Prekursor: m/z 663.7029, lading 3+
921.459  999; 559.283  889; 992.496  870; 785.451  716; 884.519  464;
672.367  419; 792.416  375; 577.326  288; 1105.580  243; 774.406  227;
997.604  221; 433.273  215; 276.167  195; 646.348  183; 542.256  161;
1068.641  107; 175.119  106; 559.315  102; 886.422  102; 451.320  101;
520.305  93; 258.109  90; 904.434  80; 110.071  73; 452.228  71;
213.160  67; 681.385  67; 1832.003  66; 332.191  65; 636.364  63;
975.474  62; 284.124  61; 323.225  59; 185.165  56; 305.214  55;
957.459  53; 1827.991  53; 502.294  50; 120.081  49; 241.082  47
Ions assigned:
ion	m/z
y1+ +R	175.119
y2+ +T	276.167
y5+ +PGE	559.283
y6+ +L	672.367
y7+ +L	785.451
y8+ +V	884.519
y9+ +L	997.604
y10+ +A	1068.641
b1+ +(tmtpro)-Q	433.273
b2+ +S	520.305
b3+ +G	577.326
b5+ +SQ	792.416
b6+ +E	921.459
b7+ +A	992.496
b8+ +L	1105.580
y5-NH3+	542.256
b2-H2O+	502.294
b3-H2O+	559.315
b4-H2O+	646.348
b5-H2O+	774.406
b6-NH3+	904.434
b7-NH3+	975.474
internal LV-CO	185.165
internal LV	213.160
internal QE	258.109
internal PGE	284.124
cleaved tag	305.214
Rank 1: (tmtpro)-QSGSQEALVLLPGETR
Chance of being right: 0.99
Chemical formula: C79[13C]7H146N22[15N]2O29
Backbone bonds with an ion: 12 of 15
Taxon: Rattus norvegicus
Order not shown by the fragments: S4-Q5, P12-E14

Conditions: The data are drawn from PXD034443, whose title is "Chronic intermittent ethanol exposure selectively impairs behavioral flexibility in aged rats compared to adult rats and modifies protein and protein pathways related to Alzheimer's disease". The sample was taken from Rattus norvegicus. Conditions of this sample: material: hippocampus; time: aged (70 weeks old at start); tmt mix: ethanol gavage and water gavage rats; fraction: 20. Digestion: trypsin. Run on Q Exactive HF.